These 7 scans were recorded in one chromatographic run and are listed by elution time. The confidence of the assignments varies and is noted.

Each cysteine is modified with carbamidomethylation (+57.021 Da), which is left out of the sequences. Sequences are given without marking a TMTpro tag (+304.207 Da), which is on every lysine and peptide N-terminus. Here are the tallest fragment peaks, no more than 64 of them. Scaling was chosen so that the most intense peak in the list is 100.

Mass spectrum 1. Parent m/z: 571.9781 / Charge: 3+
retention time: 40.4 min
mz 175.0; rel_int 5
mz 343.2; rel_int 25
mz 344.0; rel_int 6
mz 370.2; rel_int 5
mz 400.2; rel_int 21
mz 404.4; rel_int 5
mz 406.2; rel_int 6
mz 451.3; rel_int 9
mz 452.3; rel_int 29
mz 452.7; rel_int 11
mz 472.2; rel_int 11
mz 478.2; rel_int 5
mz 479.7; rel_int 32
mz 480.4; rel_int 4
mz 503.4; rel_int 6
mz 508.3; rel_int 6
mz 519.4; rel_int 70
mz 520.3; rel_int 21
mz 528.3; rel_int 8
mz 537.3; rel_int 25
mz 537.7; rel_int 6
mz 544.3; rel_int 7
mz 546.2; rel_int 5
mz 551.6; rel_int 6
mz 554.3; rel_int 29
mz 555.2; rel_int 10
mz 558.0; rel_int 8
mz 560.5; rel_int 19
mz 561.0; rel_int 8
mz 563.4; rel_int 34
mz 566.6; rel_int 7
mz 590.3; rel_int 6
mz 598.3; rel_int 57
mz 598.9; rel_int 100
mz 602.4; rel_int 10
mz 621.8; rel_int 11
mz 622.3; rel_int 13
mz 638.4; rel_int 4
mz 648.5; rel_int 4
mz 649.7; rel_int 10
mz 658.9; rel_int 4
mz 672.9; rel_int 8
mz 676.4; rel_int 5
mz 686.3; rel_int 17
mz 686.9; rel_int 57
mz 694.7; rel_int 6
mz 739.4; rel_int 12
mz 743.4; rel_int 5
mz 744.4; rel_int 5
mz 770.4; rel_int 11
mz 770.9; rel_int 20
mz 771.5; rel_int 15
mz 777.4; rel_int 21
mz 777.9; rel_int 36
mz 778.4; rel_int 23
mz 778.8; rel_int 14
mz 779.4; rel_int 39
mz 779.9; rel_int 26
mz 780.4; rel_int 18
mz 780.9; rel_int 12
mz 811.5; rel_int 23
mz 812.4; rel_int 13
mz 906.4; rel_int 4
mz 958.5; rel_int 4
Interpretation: unassigned

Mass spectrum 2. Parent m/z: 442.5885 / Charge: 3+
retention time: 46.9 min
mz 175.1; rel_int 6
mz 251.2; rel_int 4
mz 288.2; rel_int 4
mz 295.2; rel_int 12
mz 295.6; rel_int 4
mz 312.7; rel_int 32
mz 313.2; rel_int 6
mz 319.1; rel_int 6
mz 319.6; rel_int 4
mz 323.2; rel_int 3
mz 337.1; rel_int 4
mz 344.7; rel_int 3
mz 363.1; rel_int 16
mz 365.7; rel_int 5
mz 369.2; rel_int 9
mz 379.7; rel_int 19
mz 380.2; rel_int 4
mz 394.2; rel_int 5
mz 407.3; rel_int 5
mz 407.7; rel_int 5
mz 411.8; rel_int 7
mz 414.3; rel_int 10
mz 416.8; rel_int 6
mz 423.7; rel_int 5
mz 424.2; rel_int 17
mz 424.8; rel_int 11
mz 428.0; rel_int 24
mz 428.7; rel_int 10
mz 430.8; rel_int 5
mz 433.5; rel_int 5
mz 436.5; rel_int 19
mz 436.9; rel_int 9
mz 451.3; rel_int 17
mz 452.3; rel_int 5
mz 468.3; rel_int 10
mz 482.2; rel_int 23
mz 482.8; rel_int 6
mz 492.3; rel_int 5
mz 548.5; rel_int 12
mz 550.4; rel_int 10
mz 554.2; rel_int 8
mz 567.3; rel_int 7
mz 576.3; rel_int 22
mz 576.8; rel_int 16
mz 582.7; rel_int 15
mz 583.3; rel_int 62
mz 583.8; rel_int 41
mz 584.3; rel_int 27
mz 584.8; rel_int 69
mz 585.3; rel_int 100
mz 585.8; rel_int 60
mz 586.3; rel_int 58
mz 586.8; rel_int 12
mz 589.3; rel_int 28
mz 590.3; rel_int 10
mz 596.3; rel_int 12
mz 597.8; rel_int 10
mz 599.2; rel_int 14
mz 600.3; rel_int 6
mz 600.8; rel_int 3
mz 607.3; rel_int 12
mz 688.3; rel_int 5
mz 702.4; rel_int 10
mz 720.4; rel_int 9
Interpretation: YRLPESTR
Match probability: 85%
Chemical formula: C52[13C]7H97N15[15N]2O17
Theoretical neutral mass: 1324.7424 Da
Fragment annotation:
mz,ion
175.1,y1
295.2,y5^2
312.7,b2^2
363.1,y3
369.2,b3^2
436.9,parent-18^3
468.3,b1
482.2,b5^2
492.3,y4
576.3,b7^2
589.3,y5
590.3,y5 isotope
596.3,a2
607.3,b2-17
702.4,y6
720.4,b3-17

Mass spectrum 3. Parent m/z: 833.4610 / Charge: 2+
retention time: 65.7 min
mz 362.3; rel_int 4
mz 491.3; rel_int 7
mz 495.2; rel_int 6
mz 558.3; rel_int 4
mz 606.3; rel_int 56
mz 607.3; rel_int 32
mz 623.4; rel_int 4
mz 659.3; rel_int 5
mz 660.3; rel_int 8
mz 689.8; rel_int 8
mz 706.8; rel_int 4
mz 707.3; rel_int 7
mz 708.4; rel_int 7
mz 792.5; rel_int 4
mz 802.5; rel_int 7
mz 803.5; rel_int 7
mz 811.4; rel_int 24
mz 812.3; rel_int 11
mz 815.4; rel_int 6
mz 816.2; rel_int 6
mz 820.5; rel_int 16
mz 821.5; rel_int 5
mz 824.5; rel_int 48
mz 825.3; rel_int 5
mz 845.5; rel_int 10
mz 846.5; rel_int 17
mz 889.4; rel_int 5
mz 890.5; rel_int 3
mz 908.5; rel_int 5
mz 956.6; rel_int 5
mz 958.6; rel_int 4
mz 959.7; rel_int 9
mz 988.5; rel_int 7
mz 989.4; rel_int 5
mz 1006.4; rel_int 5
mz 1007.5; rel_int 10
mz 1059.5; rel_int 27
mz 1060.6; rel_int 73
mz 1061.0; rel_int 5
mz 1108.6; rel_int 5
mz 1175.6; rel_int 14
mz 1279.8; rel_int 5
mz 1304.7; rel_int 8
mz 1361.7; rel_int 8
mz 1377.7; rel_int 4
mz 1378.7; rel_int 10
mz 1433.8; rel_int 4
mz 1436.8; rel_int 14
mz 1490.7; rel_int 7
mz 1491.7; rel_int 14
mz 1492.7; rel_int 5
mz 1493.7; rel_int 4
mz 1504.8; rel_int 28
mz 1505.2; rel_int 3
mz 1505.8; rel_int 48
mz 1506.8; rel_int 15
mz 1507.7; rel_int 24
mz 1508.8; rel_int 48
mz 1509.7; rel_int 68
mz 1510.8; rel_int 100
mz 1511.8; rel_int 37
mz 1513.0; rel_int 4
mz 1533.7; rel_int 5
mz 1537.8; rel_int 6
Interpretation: no reliable match

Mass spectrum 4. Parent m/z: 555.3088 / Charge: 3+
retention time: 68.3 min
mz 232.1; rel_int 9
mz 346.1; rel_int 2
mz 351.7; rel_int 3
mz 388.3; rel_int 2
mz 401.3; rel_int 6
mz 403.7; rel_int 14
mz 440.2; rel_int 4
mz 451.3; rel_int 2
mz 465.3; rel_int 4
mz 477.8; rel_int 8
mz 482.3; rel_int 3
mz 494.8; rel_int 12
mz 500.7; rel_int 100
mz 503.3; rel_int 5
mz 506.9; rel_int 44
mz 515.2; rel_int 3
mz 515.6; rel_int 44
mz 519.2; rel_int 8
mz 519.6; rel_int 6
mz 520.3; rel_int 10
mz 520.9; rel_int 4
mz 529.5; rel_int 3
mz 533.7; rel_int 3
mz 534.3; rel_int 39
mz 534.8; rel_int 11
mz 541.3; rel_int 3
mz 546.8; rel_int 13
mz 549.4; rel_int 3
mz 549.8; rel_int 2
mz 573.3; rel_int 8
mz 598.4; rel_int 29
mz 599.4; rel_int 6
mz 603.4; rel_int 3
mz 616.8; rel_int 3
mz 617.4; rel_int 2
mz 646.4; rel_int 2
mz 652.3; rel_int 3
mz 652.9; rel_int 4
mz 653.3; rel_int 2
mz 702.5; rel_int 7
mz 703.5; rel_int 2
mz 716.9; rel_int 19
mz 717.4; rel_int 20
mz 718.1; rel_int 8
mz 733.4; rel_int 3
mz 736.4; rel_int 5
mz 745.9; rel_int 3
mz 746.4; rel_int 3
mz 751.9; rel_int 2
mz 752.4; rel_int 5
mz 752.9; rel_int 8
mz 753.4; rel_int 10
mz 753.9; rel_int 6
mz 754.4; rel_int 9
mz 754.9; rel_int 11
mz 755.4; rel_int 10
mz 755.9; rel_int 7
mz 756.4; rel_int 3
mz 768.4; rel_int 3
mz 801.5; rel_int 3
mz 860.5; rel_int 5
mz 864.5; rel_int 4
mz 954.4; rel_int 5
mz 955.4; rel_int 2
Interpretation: EREVLGLMAEGR
Match probability: 45%
Fragment annotation:
mz,ion
232.1,y2
494.8,b6^2
573.3,b2-17
616.8,b8^2
652.3,b9^2
716.9,b10^2
733.4,y7

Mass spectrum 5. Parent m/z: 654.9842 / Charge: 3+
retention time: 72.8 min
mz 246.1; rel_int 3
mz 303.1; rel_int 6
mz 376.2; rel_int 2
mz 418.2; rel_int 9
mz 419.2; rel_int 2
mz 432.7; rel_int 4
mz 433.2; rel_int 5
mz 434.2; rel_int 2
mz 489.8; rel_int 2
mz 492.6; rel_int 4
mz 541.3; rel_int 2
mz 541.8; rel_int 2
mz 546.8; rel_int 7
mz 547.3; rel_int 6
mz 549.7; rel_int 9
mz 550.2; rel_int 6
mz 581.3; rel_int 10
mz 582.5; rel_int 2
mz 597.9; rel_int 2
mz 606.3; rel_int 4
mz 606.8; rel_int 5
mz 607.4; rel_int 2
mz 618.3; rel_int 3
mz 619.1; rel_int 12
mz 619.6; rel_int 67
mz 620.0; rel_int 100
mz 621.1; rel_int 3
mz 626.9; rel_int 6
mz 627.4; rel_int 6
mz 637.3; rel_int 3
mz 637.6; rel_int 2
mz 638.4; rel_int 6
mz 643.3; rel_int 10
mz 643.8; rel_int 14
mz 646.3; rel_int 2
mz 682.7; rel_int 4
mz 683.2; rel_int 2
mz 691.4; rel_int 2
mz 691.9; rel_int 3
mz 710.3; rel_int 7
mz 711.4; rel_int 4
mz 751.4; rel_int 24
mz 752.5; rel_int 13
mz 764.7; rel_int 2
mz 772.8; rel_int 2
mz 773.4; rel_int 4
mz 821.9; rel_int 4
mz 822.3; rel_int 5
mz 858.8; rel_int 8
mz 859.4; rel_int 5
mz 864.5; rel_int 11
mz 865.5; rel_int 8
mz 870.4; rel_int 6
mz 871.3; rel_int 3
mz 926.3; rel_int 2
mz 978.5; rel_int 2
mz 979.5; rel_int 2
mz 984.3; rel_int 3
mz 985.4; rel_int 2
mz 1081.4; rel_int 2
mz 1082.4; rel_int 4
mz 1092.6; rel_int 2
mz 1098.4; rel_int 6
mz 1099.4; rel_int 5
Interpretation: unidentified

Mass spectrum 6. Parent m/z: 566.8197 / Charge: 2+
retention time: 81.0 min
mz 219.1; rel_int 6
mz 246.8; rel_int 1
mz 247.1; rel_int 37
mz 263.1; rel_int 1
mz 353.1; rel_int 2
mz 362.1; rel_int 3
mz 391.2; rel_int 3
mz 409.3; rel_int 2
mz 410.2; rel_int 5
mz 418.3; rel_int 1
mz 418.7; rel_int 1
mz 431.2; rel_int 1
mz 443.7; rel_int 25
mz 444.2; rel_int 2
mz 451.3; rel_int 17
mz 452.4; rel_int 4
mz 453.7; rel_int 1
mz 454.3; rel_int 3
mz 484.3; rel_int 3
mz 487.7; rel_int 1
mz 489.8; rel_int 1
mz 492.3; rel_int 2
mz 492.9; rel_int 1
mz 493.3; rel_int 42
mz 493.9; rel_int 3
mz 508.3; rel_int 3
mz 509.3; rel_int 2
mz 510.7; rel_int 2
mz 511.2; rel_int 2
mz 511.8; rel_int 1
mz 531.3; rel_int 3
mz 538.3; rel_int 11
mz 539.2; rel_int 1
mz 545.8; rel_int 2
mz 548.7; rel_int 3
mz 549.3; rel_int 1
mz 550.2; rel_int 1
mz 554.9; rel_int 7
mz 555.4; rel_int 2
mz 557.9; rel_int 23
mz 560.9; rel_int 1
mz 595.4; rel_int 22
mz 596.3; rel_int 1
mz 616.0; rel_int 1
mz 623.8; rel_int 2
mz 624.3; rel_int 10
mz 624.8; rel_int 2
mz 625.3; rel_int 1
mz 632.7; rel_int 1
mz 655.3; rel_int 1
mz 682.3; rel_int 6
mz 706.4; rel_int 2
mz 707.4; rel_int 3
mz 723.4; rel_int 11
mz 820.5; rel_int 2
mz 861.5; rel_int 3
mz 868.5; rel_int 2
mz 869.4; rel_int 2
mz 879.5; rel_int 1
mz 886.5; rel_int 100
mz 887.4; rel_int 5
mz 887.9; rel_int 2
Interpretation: no confident match

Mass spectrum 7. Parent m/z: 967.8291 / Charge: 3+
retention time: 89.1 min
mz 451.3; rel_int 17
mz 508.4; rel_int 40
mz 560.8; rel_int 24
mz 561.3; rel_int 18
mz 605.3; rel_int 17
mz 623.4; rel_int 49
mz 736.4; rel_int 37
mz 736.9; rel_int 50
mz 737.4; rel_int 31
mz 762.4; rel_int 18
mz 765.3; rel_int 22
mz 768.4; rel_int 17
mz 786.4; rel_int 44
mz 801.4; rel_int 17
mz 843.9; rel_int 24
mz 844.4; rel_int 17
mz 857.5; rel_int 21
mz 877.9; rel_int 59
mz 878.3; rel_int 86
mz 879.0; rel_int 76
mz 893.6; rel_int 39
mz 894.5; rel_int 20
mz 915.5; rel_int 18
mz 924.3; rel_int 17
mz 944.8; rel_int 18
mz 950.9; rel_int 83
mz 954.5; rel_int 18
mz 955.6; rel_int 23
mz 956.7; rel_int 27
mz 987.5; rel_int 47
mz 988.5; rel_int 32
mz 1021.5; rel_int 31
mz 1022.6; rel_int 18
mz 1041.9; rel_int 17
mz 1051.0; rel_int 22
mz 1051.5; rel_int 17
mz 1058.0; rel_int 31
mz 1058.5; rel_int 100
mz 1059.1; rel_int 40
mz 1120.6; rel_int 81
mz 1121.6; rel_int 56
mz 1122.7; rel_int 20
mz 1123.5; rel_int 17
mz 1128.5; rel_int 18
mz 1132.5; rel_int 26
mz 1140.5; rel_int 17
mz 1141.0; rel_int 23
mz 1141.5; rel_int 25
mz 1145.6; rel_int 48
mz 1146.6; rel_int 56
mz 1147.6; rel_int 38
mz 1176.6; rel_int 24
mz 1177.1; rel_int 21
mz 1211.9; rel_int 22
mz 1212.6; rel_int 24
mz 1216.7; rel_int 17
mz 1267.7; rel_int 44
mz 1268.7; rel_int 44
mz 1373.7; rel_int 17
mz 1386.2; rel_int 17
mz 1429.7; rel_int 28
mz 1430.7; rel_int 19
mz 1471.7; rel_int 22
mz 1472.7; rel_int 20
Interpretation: not identified

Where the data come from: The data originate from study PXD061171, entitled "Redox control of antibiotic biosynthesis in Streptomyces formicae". Species: Streptomyces formicae. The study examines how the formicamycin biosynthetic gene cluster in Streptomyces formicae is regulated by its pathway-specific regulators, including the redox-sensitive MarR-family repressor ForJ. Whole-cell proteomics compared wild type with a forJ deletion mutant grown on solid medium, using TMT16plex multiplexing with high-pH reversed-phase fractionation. Sample details: material: whole-cell biomass; medium: SFM agar; time: 5 days growth. Protease: trypsin. Fragment spectra were generated by CID and measured on Orbitrap Eclipse. The fragment scans are low resolution (about ±0.5 m/z).